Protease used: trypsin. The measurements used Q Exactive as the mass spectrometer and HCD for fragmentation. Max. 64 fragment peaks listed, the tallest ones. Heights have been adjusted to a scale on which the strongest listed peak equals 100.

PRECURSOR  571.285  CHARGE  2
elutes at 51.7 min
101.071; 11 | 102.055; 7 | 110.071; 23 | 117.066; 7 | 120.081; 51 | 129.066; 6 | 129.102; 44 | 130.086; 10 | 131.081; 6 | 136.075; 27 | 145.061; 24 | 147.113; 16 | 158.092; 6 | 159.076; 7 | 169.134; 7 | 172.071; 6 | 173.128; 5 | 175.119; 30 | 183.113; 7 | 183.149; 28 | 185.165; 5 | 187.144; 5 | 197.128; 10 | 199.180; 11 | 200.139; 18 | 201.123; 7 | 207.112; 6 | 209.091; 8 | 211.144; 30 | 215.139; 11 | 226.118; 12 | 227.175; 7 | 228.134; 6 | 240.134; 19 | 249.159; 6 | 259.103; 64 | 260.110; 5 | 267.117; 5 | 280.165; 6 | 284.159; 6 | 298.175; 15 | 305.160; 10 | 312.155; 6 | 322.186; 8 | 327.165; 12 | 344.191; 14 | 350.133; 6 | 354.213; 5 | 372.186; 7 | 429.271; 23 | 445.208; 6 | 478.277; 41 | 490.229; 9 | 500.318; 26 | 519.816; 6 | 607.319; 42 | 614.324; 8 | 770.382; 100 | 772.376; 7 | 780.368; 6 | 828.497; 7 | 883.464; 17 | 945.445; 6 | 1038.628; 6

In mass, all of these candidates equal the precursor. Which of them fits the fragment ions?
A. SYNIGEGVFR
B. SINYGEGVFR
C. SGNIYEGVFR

Result: C, SGNIYEGVFR. Match counts for b and y ions: 4 for A, 5 for B and 9 for C.

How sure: 99%
Peak labels:
y1	175.119
y2	322.186
y4	478.277
y5	607.319
y6	770.382
y7	883.464
b2	145.061
b3	259.103
b4	372.186
y1-NH3	158.092
y2-NH3	305.160
a2	117.066
a4	344.191
internal GN	172.071
internal NI-CO	200.139
internal NI	228.134
internal YEG	350.133
imm(E)	102.055
imm(F)	120.081
imm(Y)	136.075